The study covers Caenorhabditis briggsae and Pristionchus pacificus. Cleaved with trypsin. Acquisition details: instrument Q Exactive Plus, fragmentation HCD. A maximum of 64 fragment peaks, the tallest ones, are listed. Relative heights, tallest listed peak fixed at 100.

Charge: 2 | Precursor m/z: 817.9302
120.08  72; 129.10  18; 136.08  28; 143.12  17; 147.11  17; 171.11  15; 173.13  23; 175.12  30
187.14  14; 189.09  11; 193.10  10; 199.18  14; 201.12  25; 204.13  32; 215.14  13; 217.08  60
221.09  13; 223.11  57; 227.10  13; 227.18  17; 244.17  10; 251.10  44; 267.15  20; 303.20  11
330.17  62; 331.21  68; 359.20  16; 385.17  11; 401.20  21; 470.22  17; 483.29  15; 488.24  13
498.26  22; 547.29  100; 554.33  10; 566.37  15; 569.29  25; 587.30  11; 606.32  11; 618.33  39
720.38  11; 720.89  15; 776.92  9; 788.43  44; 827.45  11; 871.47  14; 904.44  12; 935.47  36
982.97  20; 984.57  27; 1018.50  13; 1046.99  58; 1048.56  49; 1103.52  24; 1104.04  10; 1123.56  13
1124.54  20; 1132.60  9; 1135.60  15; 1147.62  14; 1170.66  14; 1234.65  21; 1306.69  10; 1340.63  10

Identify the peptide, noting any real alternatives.
1. SELASVIM[+15.9949]GLAPM[+15.9949]VGK - firm, 99%

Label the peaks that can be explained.
y1-H2O 129.10; y1 147.11; a2 189.09; y2 204.13; b2 217.08; y3 303.20; b3 330.17; b4 401.20; b5-H2O 470.22; y5-CH4SO 483.29; b5 488.24; y5 547.29; y6-CH4SO 554.33; b6-H2O 569.29; b6 587.30; y6 618.33; y8 788.43; y9-CH4SO 871.47; b9 904.44; y9 935.47; y10 1048.56; y11 1147.62; y12-CH4SO 1170.66; y12 1234.65

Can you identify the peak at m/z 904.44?
The peak at m/z 904.44 is assigned to b9, which represents the first 9 residues (SELASVIMG), charge 1+.

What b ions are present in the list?
b2, b3, b4, b5, b6 and b9.

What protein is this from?
Protein phosphatase PP2A regulatory subunit A (WBGene00107004, A0A2A6B4H6, Pristionchus pacificus), residues 347 to 362.

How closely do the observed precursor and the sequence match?
Calc. m/z 817.9282, error +2.4 ppm.